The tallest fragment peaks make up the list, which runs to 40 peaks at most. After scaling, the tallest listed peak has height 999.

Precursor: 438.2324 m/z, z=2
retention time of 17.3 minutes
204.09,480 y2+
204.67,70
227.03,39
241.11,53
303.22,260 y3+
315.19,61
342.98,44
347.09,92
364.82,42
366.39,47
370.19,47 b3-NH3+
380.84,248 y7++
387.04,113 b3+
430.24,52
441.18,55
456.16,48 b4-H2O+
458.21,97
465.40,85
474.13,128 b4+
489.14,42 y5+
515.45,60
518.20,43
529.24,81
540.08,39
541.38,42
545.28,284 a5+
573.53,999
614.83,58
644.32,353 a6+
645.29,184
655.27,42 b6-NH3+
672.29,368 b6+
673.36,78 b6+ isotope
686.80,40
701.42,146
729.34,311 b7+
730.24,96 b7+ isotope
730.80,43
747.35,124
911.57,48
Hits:
- DRDSVVGK - 0.98
Mass error: -0.7 ppm; Bonds covered: 6 of 7; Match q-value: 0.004; Stretches of unproven order: R2-D3

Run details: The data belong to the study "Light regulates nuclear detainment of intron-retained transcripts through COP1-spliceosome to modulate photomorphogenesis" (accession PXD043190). The sample comes from Arabidopsis thaliana. The sample: genotype: DCS5 overexpression (YFP tag); treatment: immunoprecipitation bait DCS5 (YFP tag). Protein cleavage by trypsin. Mass spectrometer: Orbitrap Fusion. Fragmentation method: HCD. Expect fragment mass errors of up to 0.5 m/z.